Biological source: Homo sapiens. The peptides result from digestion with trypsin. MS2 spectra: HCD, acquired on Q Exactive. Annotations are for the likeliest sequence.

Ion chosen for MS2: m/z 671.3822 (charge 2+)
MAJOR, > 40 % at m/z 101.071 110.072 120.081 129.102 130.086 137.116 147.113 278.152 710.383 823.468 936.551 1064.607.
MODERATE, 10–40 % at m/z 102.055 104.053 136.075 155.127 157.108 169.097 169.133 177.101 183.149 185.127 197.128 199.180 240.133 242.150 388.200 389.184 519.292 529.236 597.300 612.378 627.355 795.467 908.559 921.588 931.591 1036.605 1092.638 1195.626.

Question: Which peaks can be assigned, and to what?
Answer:
m/z 147.113: y1+ +K
m/z 278.152: y2+ +M
m/z 519.292: y4+ +LQ
m/z 597.300: b5+
m/z 710.383: b6+ +L
m/z 823.468: b7+ +I
m/z 936.551: b8+ +L
m/z 1064.607: b9+ +Q
m/z 129.102: y1-H2O+
m/z 130.086: y1-NH3+
m/z 388.200: y3-H2O+
m/z 389.184: y3-NH3+
m/z 795.467: a7+
m/z 908.559: a8+
m/z 169.133: internal PV-CO
m/z 197.128: internal PV
m/z 242.150: internal LQ
m/z 101.071: imm. Q
m/z 102.055: imm. E
m/z 104.053: imm. M

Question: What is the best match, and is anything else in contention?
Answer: RPVEDLILQMK
P(correct): 0.99

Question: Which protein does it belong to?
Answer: Probable ATP-dependent RNA helicase DHX37 (DHX37, Q8IY37), residues 703 to 713.